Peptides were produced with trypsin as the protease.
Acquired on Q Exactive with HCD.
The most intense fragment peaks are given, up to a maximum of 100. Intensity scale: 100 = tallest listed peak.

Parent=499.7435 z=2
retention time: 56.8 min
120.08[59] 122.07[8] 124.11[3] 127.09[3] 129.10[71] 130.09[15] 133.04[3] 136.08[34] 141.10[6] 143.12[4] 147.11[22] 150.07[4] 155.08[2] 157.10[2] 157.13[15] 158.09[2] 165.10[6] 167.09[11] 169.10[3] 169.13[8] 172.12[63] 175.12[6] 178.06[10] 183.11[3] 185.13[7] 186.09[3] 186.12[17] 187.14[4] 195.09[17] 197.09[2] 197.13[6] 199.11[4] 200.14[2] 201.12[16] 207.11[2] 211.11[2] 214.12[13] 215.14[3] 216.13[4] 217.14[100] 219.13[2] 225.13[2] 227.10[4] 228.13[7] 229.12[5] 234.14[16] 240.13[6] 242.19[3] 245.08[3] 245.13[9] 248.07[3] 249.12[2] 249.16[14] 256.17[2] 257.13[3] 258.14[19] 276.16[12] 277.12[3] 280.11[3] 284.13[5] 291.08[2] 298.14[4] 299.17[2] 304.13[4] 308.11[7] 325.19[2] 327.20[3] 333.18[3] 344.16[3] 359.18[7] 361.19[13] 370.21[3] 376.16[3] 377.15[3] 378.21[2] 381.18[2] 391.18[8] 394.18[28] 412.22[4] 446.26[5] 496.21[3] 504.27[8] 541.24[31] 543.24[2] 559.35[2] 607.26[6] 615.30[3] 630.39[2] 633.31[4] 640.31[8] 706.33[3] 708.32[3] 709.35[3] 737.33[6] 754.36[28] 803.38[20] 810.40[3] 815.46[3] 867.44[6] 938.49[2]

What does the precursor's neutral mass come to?
997.472 Da, where the mass equals 2 times (m/z − 1.00728).

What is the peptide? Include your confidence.
1. MINVFC(cam)SK - very strong, 99%

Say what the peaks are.
- 120.08: imm(F)
- 129.10: y(1)-H2O+
- 130.09: y(1)-NH3+
- 133.04: imm(C(cam))
- 147.11: y(1)+
- 216.13: y(2)-H2O+
- 217.14: a(2)+
- 234.14: y(2)+
- 245.13: b(2)+
- 327.20: int INV
- 359.18: b(3)+
- 361.19: int NVF
- 376.16: y(3)-H2O+
- 377.15: y(3)-NH3+
- 394.18: y(3)+
- 541.24: y(4)+
- 640.31: y(5)+
- 737.33: y(6)-NH3+
- 754.36: y(6)+
- 867.44: y(7)+

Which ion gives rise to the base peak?
The peak at m/z 217.14 is a(2)+: the first 2 residues (MI), charge 1+, minus CO.

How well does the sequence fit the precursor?
Error -0.1 ppm vs. calculated m/z 499.7435.

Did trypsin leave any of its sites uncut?
No missed sites.

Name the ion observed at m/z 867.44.
The peak at m/z 867.44 is y(7)+: the last 7 residues (INVFCSK), charge 1+.